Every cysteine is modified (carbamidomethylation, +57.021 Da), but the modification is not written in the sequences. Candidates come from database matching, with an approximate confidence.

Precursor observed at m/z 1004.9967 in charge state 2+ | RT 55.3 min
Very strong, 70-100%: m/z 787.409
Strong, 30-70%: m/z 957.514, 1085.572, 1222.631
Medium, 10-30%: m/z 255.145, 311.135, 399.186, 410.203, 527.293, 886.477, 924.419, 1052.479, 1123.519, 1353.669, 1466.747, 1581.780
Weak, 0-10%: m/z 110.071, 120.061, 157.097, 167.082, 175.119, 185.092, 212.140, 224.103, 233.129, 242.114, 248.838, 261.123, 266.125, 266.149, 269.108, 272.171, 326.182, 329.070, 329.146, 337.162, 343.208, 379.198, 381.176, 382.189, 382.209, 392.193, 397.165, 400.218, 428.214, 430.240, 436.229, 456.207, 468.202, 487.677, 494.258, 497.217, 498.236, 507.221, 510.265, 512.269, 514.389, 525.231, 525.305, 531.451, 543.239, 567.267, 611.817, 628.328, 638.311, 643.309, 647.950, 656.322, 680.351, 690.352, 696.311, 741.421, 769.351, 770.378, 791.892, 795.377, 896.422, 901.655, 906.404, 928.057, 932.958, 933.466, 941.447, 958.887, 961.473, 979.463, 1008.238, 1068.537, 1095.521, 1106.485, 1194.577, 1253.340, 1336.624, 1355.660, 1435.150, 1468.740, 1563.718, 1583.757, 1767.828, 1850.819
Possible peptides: {"SGPSVDLMHQAVPYPSAPR": "99%"}
Molecular formula: C88H137N25O27S
Monoisotopic mass: 2007.9836 Da
Error: -2.4 ppm
Intensity explained: 83%
Bond coverage: 17 of 18
Protein: Cone-rod homeobox protein (CRX, O43186)
Organism: Homo sapiens
Explained peaks:
110.07  imm(H)
157.10  internal-PS-28
167.08  internal-PS-18
175.12  y1
185.09  internal-PS
224.10  b3-18
233.13  internal-PY-28
242.11  b3
255.15  y2-17
261.12  internal-PY
266.13  internal-HQ
269.11  internal-MH
272.17  y2
311.14  b4-18
326.18  y3-17
329.15  b4
337.16  internal-HQA
343.21  y3
382.19  internal-LMH
397.17  internal-MHQ
399.19  internal-PSVD
400.22  a5
410.20  b5-18
428.21  b5
430.24  y4
436.23  internal-HQAV
468.20  internal-MHQA
497.22  internal-DLMH
510.27  y5-17
512.27  internal-PSVDL
525.23  b6-18
527.29  y5
543.24  b6
611.82  y11^2
628.33  a7
638.31  b7-18
643.31  internal-PSVDLM
656.32  b7
690.35  y6
769.35  b8-18
770.38  y7-17
787.41  y7
886.48  y8
896.42  a9
906.40  b9-18
924.42  b9
957.51  y9
961.47  y18^2
1052.48  b10
1068.54  y10-17
1085.57  y10
1095.52  a11
1106.49  b11-17
1123.52  b11
1222.63  y11
1353.67  y12
1466.75  y13
1581.78  y14

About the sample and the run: Sample species: Homo sapiens. Experimental condition: clinical group: histologically normal; time: adult; material: retina; extract: basic reversed-phase peptide fractionation; method: basic reversed-phase fractionation, LTQ Orbitrap Elite; fraction: 14. Fragmentation = HCD.